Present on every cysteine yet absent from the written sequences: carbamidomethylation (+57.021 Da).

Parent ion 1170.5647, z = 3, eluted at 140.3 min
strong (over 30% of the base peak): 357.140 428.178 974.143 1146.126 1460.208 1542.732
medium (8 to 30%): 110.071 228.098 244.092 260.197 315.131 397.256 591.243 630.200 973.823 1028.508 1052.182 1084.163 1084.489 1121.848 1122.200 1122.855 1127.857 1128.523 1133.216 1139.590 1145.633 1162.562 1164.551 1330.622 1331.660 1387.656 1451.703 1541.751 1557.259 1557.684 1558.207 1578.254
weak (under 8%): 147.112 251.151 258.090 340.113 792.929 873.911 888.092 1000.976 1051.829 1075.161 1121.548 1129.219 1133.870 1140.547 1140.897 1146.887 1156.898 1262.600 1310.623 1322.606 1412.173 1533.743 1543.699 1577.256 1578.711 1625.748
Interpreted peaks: 428.178 b4+ | 357.140 b3+ | 1460.208 y25++ | 1146.126 y20++ isotope | 1145.633 y20++ | 228.098 b2+ | 630.200 internal PCPCD | 244.092 internal NE | 1541.751 y26++ | 110.071 H immonium | 1164.551 prec-H2O+++ | 397.256 y3+ | 260.197 y2+ | 1451.703 y25-NH3++ | 591.243 b5+ | 315.131 internal NEA | 792.929 y14++ | 1625.748 b28++ | 147.112 y1+ | 1577.256 y27++ | 258.090 internal PC | 340.113 b3-NH3+ | 251.151 internal HI
ID: [Acetyl]-ANEAYPCPCDIGHRLEYGGLGREVQVEHIK [high]
Modified residues: acetylation on the N-terminus; Chemical formula: C151H233N45O48S2; Calculated monoisotopic mass: 3508.6616 Da; Precursor error: +3.0 ppm; Matched intensity: 55%; Bond coverage: 9 of 29; Source protein: Carboxymethylenebutenolidase homolog (CMBL, Q96DG6); Residues whose order the peaks leave open: A1-N2, P6-D10, I11-E16, Y17-E27

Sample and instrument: The sample material stems from Homo sapiens. The sample: method: Q Exactive, LC-MS/MS. The protease used was trypsin. Fragmented by HCD.